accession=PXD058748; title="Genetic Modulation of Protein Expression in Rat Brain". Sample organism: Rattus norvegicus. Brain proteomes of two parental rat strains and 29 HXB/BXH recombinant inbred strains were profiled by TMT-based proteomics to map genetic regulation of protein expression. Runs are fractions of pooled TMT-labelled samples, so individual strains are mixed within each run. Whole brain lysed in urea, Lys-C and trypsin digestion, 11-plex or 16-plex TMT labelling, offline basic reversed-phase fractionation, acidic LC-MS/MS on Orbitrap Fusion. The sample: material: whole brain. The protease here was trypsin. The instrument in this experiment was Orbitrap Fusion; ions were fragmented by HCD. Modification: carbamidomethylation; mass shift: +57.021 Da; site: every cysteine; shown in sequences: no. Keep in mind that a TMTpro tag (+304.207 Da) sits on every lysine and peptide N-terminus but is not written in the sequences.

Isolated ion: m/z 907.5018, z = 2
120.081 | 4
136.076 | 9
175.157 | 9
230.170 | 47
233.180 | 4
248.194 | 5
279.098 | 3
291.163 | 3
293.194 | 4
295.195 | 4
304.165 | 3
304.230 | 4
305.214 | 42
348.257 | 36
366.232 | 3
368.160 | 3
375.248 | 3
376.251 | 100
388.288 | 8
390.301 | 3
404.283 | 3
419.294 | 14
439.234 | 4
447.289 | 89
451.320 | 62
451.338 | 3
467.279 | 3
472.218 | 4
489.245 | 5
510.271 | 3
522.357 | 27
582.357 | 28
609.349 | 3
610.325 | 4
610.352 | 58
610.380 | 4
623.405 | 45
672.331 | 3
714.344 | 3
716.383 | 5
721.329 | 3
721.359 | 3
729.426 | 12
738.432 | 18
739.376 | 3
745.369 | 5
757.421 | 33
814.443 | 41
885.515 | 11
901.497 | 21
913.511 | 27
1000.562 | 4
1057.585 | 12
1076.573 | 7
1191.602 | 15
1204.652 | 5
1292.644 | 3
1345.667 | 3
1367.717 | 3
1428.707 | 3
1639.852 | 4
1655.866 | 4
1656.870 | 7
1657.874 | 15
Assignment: AAYFGVYDTAK (confidence 0.99)
Modified residues: only the fixed ones | Calculated monoisotopic mass: 1812.9907 Da | Precursor mass error: -0.9 ppm | Share of listed intensity explained: 80% | Bonds covered: 10 of 10 | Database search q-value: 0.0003 | From protein: ADP/ATP translocase 1 (Slc25a4, Q05962) | Stretches of unproven order: none
Peak identities: {"imm(F)": 120.081, "imm(Y)": 136.076, "int(YD)": 279.098, "int(FGV)": 304.165, "intact tag": 305.214, "a1": 348.257, "int(YFG)": 368.160, "b1": 376.251, "a2": 419.294, "b2": 447.289, "y1": 451.320, "y2": 522.357, "a3": 582.357, "b3": 610.352, "y3": 623.405, "a4": 729.426, "y4": 738.432, "b4": 757.421, "b5": 814.443, "a6": 885.515, "y5": 901.497, "b6": 913.511, "y6": 1000.562, "y7": 1057.585, "b7": 1076.573, "b8": 1191.602, "y8": 1204.652, "b9": 1292.644, "b10-H2O": 1345.667, "y9": 1367.717}